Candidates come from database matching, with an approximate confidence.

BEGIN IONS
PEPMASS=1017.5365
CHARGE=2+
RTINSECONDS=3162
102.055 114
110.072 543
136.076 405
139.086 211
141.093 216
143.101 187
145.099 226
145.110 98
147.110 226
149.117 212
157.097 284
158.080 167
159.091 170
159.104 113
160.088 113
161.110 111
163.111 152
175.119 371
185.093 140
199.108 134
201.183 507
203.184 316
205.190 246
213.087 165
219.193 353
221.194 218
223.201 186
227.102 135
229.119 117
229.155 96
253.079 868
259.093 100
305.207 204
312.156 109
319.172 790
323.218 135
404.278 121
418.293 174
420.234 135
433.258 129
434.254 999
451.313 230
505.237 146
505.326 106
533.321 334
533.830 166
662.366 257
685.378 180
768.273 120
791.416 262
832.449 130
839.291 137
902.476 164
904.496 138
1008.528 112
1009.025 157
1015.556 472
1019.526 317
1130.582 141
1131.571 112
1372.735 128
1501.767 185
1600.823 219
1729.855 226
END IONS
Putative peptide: (itraq8)-EVEELDLGNIIADSGR
Conf.: 99%
Modifications: an iTRAQ 8-plex tag on the N-terminus | Elemental formula: C79[13C]7H144N23[15N]O32 | Intensity explained: 36% | From protein: Histone chaperone domain-containing protein (C7M84_025438, A0A423TY83) | Neutral mass: 2033.058 Da
Identified fragments: y1 at 175.12 | y3 at 319.17 | y5 at 505.24 | y9 at 902.48 | y10 at 1015.56 | y11 at 1130.58 | y14 at 1501.77 | y15 at 1600.82 | b1 at 434.25 | b2 at 533.32 | b3 at 662.37 | b4 at 791.42 | b5 at 904.50 | b6 at 1019.53 | a2 at 505.33 | parent-H2O++ at 1008.53 | parent-NH3++ at 1009.03 | Imm-E at 102.06

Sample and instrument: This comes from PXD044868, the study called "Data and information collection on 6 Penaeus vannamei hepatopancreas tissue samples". The material is from Penaeus vannamei. Protein digestion was performed with trypsin. Acquisition instrument: Q Exactive HF.